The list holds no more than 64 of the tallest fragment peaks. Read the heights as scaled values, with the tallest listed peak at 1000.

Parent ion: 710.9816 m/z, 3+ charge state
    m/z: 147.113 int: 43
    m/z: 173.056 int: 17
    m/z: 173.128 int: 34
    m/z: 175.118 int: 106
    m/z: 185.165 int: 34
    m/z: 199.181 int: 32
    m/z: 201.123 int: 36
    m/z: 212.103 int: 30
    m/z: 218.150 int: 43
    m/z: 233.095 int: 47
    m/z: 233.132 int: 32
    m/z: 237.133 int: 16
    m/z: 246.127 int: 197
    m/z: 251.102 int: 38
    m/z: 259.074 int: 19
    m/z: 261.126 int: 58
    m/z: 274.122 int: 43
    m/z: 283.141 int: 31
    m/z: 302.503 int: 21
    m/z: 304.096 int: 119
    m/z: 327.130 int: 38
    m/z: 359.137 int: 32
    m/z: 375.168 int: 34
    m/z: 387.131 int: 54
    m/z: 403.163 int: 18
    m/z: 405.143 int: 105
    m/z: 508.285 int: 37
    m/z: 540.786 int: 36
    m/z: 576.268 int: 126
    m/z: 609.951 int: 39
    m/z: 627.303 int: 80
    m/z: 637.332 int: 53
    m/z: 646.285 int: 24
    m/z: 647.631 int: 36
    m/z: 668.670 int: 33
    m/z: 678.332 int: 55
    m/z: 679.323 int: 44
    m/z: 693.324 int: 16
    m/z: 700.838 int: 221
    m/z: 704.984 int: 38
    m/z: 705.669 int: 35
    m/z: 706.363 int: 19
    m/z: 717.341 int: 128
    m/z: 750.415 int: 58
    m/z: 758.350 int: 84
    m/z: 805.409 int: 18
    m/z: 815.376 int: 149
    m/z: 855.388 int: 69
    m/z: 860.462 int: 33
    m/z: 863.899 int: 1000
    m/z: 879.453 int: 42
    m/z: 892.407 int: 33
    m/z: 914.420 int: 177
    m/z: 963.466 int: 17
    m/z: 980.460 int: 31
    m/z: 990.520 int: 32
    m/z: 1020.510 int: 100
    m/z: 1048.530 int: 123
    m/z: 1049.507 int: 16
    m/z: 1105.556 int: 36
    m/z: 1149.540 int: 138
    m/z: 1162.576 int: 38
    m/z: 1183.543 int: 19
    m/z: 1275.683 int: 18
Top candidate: DGMTPNDFGQAYRPYNER [firm, 99%]
Modifications: none | Calculated monoisotopic mass: 2129.9225 Da | Intensity explained: 53% | Backbone bonds with an ion: 8 of 17 | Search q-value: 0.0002 | From protein: RNA helicase (A0A7M7GA21) | Protein positions: 113-130 | Residues whose order the peaks leave open: D1-G2, G9-E17
Assigned peaks: 175.118 y1 | 627.303 y10++ | 700.838 y11++ | 758.350 y12++ | 815.376 y13++ | 863.899 y14++ | 914.420 y15++ | 609.951 y15+++ | 173.056 b2 | 304.096 b3 | 405.143 b4 | 980.460 y7-NH3 | 855.388 y14-NH3++ | 387.131 b4-H2O | 212.103 int PN | 233.095 int MT | 327.130 int PND | 375.168 int PYN

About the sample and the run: The sample originates from Nasonia vitripennis. Digestion was done with trypsin. The mass spectrometer used for acquisition was Q Exactive HF.